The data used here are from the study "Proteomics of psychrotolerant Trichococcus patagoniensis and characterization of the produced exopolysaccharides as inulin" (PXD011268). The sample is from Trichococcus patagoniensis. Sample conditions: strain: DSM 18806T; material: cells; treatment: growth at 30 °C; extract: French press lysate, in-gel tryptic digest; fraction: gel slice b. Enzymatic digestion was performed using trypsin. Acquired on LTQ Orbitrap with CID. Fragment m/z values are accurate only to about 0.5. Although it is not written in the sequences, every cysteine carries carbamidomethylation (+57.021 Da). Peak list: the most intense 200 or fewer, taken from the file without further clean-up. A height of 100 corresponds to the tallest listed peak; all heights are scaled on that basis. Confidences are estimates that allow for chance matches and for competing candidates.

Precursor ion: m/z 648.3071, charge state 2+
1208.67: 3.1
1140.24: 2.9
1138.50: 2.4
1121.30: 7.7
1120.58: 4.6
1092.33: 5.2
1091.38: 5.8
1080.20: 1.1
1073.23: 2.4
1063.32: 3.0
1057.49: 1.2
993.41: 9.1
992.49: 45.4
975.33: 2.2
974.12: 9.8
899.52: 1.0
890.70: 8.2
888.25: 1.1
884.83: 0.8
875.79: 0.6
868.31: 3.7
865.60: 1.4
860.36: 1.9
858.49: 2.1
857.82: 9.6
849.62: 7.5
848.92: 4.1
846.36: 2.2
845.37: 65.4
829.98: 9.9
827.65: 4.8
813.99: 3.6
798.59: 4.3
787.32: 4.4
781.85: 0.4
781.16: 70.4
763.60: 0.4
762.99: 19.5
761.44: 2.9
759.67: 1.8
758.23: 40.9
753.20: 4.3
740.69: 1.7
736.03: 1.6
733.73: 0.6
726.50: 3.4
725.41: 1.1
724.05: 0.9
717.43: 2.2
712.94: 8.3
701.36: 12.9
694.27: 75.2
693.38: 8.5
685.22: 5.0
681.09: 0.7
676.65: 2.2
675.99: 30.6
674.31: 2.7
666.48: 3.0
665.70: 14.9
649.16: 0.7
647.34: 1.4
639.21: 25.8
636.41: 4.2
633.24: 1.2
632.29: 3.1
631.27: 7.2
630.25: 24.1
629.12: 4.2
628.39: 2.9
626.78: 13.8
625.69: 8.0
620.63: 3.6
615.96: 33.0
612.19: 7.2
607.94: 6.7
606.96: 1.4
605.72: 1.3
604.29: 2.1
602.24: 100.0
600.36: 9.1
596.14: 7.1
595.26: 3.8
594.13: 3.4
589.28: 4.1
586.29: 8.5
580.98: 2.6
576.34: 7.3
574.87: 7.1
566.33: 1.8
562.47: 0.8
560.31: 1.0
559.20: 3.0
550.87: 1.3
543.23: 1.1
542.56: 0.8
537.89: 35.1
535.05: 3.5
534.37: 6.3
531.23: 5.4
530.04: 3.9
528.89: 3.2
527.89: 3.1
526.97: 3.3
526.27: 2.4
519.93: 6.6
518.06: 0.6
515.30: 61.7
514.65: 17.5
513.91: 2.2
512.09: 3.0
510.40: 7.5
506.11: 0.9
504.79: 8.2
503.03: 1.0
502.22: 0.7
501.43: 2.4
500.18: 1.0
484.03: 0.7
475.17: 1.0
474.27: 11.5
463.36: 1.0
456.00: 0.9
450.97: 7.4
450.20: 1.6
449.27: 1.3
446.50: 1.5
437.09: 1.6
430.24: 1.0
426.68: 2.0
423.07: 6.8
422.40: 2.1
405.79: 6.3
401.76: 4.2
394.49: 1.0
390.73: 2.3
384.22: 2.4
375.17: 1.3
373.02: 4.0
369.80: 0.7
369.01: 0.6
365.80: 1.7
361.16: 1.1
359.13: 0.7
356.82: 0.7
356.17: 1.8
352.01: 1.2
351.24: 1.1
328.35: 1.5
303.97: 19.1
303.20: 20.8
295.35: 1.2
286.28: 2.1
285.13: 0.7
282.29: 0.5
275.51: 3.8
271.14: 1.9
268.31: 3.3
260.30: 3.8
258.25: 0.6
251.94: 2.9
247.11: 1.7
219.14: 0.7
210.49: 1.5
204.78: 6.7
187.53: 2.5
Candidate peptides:
1. GM[Oxidation]VFSGVSPDQR, secure
Mods: oxidation on M2
Chemical formula: C54H86N16O19S
Calculated monoisotopic mass: 1294.5976 Da
Matched intensity: 44%
Bond coverage: 8 of 11
Taxon: Trichococcus patagoniensis
Observed mass: 1294.600 Da
Stretches of unproven order: G1-V3, P9-D10
Fragment annotation: 303.20 [y2+], 515.30 [y4+], 602.24 [y5+], 701.36 [y6+], 758.23 [y7+], 845.37 [y8+], 992.49 [y9+], 595.26 [b6+], 694.27 [b7+], 781.16 [b8+], 1121.30 [b11+], 639.21 [prec-H2O++], 846.36 [y8+ iso1]